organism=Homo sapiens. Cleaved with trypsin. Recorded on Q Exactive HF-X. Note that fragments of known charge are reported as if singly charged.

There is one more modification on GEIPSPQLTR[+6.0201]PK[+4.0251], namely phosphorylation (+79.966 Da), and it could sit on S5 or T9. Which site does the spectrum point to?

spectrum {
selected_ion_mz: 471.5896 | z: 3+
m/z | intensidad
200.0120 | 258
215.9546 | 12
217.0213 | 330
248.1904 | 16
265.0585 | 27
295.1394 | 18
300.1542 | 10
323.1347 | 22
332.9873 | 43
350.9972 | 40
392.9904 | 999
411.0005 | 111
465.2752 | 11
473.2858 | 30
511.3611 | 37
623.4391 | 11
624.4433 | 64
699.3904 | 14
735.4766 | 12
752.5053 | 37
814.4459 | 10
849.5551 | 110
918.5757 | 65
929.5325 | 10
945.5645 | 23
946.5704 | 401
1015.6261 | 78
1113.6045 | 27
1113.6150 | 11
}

Site: S5. Peptide: GEIPS[+79.9663]PQLTR[+6.0201]PK[+4.0251]. The observation of y5 at 624.4433, y6 at 752.5053 and y7 at 849.5551 is consistent with S5 and inconsistent with T9.

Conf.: 0.99
Ion assignments: 248.19 -> y2, 511.36 -> y4, 624.44 -> y5, 752.51 -> y6, 849.56 -> y7, 1113.60 -> y9, 300.15 -> b3, 735.48 -> y6-NH3, 918.58 -> y8-H3PO4, 1015.63 -> y9-H3PO4